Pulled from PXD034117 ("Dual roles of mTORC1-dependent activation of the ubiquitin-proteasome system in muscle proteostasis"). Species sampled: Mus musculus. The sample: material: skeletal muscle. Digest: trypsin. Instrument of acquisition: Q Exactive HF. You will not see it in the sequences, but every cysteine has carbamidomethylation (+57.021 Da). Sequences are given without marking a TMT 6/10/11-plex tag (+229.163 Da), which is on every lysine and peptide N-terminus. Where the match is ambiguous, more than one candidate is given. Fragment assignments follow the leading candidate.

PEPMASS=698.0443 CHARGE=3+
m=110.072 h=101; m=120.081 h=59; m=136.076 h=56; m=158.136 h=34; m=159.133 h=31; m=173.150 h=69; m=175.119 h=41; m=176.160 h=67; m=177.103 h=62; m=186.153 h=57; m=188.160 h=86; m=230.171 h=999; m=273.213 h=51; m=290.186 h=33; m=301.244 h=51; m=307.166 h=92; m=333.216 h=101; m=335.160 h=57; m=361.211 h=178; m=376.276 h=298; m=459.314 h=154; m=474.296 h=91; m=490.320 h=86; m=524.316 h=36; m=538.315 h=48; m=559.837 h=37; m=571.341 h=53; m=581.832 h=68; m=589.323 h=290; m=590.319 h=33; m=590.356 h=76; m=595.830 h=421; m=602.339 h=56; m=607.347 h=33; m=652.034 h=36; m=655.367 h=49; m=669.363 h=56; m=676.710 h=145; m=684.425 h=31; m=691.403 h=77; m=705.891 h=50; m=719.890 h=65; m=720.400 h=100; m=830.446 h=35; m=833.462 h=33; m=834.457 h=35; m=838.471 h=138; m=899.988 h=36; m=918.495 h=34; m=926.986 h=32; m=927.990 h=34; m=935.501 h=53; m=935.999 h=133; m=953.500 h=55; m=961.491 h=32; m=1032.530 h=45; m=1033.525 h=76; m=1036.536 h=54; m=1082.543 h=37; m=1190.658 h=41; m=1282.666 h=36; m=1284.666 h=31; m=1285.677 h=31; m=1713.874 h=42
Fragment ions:
- 230.171: tag ion
- 595.830: b6^2
- 376.276: y1
- 589.323: b3
- 361.211: b1
- 676.710: parent-CH4SO^3
- 838.471: y5-CH4SO
- 333.216: a1
- 474.296: b2
- 691.403: y4-CH4SO
- 590.356: y3-CH4SO
- 719.890: b8^2
- 120.081: F immonium
- 602.339: DKE internal
- 669.363: b7^2
- 953.500: y6-CH4SO
- 538.315: b5^2
- 1190.658: b6
- 1082.543: y7-CH4SO
Potential peptides:
  MLDKEDFTM[+15.9949]MK	55%
  MLDKEDFTMM[+15.9949]K	40%
Source protein: Glycogen [starch] synthase, muscle (Gys1, Q9Z1E4); Protein positions: 419-429; Neutral mass: 2091.111 Da